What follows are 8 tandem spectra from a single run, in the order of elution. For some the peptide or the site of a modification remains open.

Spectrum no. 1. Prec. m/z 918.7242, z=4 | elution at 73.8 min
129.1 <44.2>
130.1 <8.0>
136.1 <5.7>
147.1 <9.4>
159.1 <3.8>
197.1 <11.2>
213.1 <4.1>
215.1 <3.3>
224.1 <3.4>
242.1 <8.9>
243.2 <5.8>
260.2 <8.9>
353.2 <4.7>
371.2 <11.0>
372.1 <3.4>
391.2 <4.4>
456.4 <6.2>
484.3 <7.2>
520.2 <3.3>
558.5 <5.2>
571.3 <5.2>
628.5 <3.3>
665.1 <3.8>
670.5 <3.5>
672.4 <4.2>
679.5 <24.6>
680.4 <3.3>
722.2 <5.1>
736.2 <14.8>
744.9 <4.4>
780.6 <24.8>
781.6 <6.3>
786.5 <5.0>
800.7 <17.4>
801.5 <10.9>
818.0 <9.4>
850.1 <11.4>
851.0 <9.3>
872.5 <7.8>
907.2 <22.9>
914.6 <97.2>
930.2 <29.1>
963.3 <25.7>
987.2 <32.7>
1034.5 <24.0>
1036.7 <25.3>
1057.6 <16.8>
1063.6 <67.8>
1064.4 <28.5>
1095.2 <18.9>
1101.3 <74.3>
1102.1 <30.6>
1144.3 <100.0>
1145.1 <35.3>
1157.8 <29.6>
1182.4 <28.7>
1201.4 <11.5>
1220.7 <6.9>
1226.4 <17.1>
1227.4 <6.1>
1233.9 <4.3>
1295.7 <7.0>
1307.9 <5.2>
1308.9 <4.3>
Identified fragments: 147.1 (y1), 260.2 (y2), 391.2 (y3), 520.2 (y4), 558.5 (y9^2+), 744.9 (y13^2+), 780.6 (y14^2+), 930.2 (y17^2+), 987.2 (y18^2+), 1036.7 (y19^2+), 1101.3 (y20^2+), 1157.8 (y21^2+), 1226.4 (y22^2+), 818.0 (y22^3+), 1307.9 (y23^2+), 1034.5 (y28^3+), 1063.6 (y29^3+), 1144.3 (y31^3+), 242.1 (b2), 371.2 (b3), 484.3 (b4), 571.3 (b5), 672.4 (b6), 1057.6 (b10), 1220.7 (b11), 679.5 (b12^2+), 736.2 (b13^2+), 800.7 (b14^2+), 850.1 (b15^2+), 907.2 (b16^2+), 129.1 (y1-18), 224.1 (b2-18), 353.2 (b3-18), 456.4 (a4), 136.1 (imm(Y)), 372.1 (b3 iso1)
Shortlist: {"KIEISTIASNYHLEVNPSDAGNSDRVVIQEMLK at M+1": "probable"}
Calculated monoisotopic mass: 3669.8672 Da
From protein: Replication factor C subunit 3 (Rfc3, Q8R323)

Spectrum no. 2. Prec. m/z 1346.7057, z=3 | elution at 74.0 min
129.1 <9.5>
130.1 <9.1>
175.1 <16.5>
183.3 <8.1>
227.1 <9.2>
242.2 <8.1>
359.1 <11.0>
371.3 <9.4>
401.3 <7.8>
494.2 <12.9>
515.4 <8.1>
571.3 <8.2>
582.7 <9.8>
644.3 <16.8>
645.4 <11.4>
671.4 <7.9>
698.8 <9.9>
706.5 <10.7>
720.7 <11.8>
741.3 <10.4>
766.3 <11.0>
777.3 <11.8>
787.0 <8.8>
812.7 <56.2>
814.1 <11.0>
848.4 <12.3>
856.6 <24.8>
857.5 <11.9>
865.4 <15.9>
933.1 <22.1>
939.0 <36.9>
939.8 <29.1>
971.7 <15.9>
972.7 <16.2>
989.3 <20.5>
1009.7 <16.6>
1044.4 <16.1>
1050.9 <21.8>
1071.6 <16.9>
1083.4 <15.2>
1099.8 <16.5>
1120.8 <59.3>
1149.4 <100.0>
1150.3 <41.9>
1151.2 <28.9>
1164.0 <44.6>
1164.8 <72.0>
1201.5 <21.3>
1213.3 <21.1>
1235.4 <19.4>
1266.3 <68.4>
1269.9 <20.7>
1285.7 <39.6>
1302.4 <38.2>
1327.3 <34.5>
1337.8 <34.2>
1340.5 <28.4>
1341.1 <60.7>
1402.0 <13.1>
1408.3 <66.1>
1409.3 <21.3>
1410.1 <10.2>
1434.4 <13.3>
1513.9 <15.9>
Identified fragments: 175.1 (y1), 359.1 (y3), 644.3 (y6), 856.6 (y8), 1071.6 (y10), 1285.7 (y12), 989.3 (y18^2+), 1302.4 (y23^2+), 1337.8 (y24^2+), 1402.0 (y25^2+), 972.7 (y26^3+), 1266.3 (y33^3+), 242.2 (b2), 494.2 (b4), 865.4 (b7), 1235.4 (b10), 1099.8 (b18^2+), 1149.4 (b19^2+), 1213.3 (b20^2+), 1269.9 (b21^2+), 1327.3 (b22^2+), 1434.4 (b24^2+), 1513.9 (y27-18^2+), 848.4 (b7-17), 1340.5 (precursor-18^3+), 857.5 (y8 iso1)
Shortlist: {"KLHDEEIQELQAQIQEQHVQIDVDVSKPDLTAALR at M+1": "probable"}
Calculated monoisotopic mass: 4036.0865 Da
From protein: Vimentin (Vim, P20152)

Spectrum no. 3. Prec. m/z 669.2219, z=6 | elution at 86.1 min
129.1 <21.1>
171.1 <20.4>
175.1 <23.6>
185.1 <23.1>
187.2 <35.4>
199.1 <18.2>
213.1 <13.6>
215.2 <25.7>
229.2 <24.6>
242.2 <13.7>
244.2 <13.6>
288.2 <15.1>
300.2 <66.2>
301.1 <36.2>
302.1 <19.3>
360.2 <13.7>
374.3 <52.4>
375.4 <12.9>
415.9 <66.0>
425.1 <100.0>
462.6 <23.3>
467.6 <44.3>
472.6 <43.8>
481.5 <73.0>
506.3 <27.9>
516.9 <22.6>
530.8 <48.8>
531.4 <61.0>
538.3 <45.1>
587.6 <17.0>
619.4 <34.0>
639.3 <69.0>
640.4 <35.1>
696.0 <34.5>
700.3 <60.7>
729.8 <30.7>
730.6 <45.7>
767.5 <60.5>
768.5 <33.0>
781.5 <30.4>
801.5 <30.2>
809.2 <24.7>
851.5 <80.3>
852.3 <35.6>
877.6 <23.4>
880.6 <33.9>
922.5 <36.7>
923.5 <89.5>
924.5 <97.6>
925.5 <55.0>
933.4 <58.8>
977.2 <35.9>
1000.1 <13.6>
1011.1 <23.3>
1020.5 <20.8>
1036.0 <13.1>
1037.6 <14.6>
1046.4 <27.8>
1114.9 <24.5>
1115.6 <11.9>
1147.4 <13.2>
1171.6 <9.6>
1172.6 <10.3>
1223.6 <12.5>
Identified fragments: 175.1 (y1), 288.2 (y2), 425.1 (y3), 213.1 (y3^2+), 538.3 (y4), 639.3 (y5), 767.5 (y6), 880.6 (y7), 1046.4 (y18^2+), 1114.9 (y19^2+), 1171.6 (y20^2+), 185.1 (b3^2+), 506.3 (b4), 619.4 (b5), 374.3 (b6^2+), 481.5 (b8^2+), 530.8 (b9^2+), 587.6 (b10^2+), 729.8 (b13^2+), 1020.5 (b27^3+), 129.1 (a1), 242.2 (a2), 640.4 (y5 iso1), 768.5 (y6 iso1)
Shortlist: {"RLVHLQTLVLNGNPLLHAQLRQLPAMMALQTLHLR at M+1": "uncertain", "RLVHLQTLVLNGNPLLHAQ[Deamidated]LRQLPAMMALQTLHLR": "outside chance", "RLVHLQTLVLNGNPLLHAQLRQ[Deamidated]LPAMMALQTLHLR": "outside chance", "RLVHLQTLVLN[Deamidated]GNPLLHAQLRQLPAMMALQTLHLR": "outside chance"}
The 1 Da shift has two readings: isotope or deamidation.
From protein: Protein flightless-1 homolog (Flii, Q9JJ28)

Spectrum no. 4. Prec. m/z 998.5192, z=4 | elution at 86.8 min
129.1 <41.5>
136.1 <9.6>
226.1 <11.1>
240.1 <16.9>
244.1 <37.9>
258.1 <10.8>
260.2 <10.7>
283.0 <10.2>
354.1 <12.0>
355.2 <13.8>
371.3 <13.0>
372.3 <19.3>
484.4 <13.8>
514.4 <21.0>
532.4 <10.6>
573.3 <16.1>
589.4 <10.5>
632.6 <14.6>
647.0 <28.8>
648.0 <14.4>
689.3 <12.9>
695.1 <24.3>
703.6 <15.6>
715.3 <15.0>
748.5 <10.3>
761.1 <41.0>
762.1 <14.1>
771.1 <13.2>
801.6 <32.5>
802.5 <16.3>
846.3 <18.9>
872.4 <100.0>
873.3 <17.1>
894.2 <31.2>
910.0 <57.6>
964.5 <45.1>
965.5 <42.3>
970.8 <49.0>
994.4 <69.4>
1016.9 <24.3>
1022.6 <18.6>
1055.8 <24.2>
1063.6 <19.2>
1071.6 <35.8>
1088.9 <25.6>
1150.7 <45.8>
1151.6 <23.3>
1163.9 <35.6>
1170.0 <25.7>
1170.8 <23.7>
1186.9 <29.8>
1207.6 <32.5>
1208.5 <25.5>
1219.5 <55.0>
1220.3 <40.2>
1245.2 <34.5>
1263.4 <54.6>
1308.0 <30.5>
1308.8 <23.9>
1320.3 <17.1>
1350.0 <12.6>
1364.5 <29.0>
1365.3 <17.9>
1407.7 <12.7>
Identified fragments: 244.1 (y2), 372.3 (y3), 801.6 (y7), 1063.6 (y9), 532.4 (y9^2+), 1263.4 (y11), 632.6 (y11^2+), 1350.0 (y25^2+), 1407.7 (y26^2+), 1055.8 (y29^3+), 1088.9 (y30^3+), 1170.0 (y32^3+), 1207.6 (y33^3+), 1245.2 (y34^3+), 258.1 (b2), 371.3 (b3), 484.4 (b4), 589.4 (b10^2+), 647.0 (b11^2+), 703.6 (b12^2+), 761.1 (b13^2+), 846.3 (b15^2+), 1016.9 (b18^2+), 1308.0 (b24^2+), 872.4 (b24^3+), 1364.5 (b25^2+), 910.0 (b25^3+), 129.1 (y1-18), 226.1 (y2-18), 240.1 (b2-18), 1022.6 (b9-18), 355.2 (y3-17 or b6-18^2+), 1150.7 (y10 or y21^2+), 802.5 (y7 iso1)
Shortlist: {"KEIIQDVTLHDLDVANARPQGGQDILSMMGQLMKPK at M+1": "outside chance", "KEIIQDVTLHDLDVAN[Deamidated]ARPQGGQDILSMMGQLMKPK": "outside chance", "KEIIQDVTLHDLDVANARPQGGQ[Deamidated]DILSMMGQLMKPK": "outside chance", "KEIIQDVTLHDLDVANARPQ[Deamidated]GGQDILSMMGQLMKPK": "outside chance"}

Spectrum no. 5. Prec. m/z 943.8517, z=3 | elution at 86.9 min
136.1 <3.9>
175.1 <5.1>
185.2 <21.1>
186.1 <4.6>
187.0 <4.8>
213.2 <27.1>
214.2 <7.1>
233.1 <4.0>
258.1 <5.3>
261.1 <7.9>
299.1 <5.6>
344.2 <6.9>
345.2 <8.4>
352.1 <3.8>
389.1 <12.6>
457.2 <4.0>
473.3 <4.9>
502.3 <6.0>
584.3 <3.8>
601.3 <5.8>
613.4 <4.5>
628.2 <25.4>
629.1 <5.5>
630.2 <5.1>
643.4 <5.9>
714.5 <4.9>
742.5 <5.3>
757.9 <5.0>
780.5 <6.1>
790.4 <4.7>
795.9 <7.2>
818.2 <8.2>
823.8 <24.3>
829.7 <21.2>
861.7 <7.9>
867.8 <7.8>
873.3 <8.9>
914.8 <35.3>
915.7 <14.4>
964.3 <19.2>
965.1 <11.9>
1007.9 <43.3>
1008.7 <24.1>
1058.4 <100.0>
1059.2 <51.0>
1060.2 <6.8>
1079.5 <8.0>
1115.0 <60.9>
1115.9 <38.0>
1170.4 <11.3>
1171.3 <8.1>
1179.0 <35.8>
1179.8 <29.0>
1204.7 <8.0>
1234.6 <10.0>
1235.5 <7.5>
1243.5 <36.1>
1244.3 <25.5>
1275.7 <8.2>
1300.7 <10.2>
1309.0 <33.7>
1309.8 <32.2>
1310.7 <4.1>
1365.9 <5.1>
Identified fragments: 175.1 (y1), 613.4 (y5), 742.5 (y6), 628.2 (y10^2+), 914.8 (y15^2+), 964.3 (y16^2+), 1007.9 (y17^2+), 1058.4 (y18^2+), 1115.0 (y19^2+), 1179.0 (y20^2+), 1243.5 (y21^2+), 1309.0 (y22^2+), 873.3 (y22^3+), 213.2 (b2), 344.2 (b3), 473.3 (b4), 601.3 (b5), 714.5 (b6), 584.3 (b5-17), 185.2 (a2), 1234.6 (y21-18^2+ or y21-17^2+)
Shortlist: {"VLMEQLTSVSEELDVRKEEVLILR at M+1": "uncertain"}

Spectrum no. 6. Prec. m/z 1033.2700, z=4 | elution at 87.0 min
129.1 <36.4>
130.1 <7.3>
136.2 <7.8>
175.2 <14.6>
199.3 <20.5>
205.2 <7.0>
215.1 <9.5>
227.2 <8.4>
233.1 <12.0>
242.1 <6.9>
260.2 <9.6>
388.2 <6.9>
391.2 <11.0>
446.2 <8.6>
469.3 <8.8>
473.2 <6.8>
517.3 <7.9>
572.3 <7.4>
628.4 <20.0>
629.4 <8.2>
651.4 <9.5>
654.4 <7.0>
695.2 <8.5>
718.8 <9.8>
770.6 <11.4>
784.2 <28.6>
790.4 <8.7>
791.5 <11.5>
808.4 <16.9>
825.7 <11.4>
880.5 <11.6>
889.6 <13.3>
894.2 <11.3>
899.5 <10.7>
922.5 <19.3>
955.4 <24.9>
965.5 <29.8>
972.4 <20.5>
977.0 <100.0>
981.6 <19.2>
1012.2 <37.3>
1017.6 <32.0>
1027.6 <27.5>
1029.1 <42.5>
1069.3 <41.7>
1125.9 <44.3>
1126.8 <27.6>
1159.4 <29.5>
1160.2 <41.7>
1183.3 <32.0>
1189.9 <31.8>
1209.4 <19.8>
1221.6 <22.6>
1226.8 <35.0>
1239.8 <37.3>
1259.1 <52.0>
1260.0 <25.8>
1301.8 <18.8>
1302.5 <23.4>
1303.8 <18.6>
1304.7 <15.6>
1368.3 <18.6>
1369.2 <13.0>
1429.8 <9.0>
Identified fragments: 260.2 (y2), 391.2 (y3), 651.4 (y5), 880.5 (y7), 981.6 (y8), 1429.8 (y12), 784.2 (y13^2+), 1069.3 (y19^2+), 1125.9 (y20^2+), 965.5 (y26^3+), 1259.1 (y34^3+), 1301.8 (y35^3+), 227.2 (b2), 469.3 (b4), 654.4 (b6), 718.8 (b13^2+), 955.4 (b26^3+), 1017.6 (b28^3+), 1160.2 (b32^3+), 129.1 (y1-18), 242.1 (y2-18), 199.3 (a2), 1159.4 (b22^2+ or y31^3+), 1209.4 (b33^3+ or y10), 136.2 (imm(Y))
Shortlist: {"LIKNNASTDYDLSDKSINPLGGFVHYGEVTNDFIMLK at M+1": "uncertain", "LIKNNASTDYDLSDKSIN[Deamidated]PLGGFVHYGEVTNDFIMLK": "outside chance"}
The 1 Da shift has two readings: isotope or deamidation.

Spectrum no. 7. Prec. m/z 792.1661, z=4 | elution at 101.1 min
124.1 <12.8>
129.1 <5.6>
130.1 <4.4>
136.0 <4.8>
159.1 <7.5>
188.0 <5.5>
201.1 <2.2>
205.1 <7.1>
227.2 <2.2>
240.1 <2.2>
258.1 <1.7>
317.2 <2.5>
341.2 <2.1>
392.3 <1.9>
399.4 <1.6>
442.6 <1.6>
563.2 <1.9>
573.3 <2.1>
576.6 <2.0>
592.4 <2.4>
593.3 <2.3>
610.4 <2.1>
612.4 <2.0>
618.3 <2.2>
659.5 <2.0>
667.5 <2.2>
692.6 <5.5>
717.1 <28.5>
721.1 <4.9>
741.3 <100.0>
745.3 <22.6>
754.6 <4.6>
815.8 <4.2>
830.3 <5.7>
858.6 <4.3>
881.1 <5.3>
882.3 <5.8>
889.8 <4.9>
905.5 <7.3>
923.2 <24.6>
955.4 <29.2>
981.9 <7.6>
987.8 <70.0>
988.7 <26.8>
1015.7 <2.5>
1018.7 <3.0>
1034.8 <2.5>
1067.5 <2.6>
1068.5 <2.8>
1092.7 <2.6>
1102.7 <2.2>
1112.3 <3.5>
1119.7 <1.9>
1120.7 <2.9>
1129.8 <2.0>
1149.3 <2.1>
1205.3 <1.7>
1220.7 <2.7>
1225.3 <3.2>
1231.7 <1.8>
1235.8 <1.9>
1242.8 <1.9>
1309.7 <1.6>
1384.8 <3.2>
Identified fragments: 124.1 (y2^2+), 317.2 (y3), 905.5 (y8), 1018.7 (y9), 1220.7 (y11), 667.5 (y12^2+), 717.1 (y13^2+), 923.2 (y24^3+), 955.4 (y25^3+), 987.8 (y26^3+), 205.1 (b2), 129.1 (y1-18), 745.3 (b13-18^2+ or b13-17^2+)
Shortlist: {"GM[Oxidation]PPPSNWRQPELPEVIAMLGFRLDAVK at M+1": "probable"}
Calculated monoisotopic mass: 3163.6311 Da

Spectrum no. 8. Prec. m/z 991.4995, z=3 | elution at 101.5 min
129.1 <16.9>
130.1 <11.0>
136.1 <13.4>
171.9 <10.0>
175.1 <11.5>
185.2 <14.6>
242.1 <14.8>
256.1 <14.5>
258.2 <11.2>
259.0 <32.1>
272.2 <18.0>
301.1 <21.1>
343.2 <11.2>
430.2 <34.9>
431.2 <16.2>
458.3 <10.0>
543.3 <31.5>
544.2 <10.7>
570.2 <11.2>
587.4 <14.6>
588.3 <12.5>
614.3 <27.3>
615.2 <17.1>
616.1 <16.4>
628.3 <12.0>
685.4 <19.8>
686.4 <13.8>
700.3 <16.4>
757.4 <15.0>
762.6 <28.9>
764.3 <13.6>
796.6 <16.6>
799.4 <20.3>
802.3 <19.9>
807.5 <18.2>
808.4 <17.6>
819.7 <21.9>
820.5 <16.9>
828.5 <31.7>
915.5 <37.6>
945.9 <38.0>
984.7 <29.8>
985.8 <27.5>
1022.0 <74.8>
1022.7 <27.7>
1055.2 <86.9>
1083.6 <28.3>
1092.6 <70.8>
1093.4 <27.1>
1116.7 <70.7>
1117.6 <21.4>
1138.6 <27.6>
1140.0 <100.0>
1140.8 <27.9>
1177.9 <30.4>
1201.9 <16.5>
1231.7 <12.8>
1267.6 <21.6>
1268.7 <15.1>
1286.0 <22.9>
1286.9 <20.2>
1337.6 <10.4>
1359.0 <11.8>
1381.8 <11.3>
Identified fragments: 807.5 (y6), 1138.6 (y9), 1267.6 (y10), 1359.0 (y23^2+), 256.1 (b2), 343.2 (b3), 587.4 (b5), 700.3 (b6), 828.5 (b7), 915.5 (b8), 458.3 (b8^2+), 1083.6 (b10), 796.6 (b14^2+), 258.2 (y2-17), 129.1 (a1 or y1-18), 1268.7 (y10 iso1)
Shortlist: {"RVSMILQSPAFCEELESMIQEQFKK at M+1": "probable"}
Calculated monoisotopic mass: 2970.4653 Da
From protein: Alpha-adducin (Add1, Q9QYC0)

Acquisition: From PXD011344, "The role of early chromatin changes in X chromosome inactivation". Organism of origin: Mus musculus. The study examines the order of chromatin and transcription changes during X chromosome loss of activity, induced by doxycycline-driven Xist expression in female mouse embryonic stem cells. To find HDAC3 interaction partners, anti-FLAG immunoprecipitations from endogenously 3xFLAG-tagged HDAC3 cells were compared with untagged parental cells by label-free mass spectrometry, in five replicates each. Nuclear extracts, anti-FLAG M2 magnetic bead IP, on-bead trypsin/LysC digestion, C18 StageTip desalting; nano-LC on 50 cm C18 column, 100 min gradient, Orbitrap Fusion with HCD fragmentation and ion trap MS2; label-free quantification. The sample: strain: TX1072 female embryonic stem cell line or derived clone; material: embryonic stem cell nuclear extract; extract: anti-FLAG immunoprecipitation, on-bead digest. The protease used was trypsin. Tandem mass spectra were obtained on Orbitrap Fusion by means of HCD fragmentation. Fragments were measured at unit resolution, so match them within 0.5 m/z.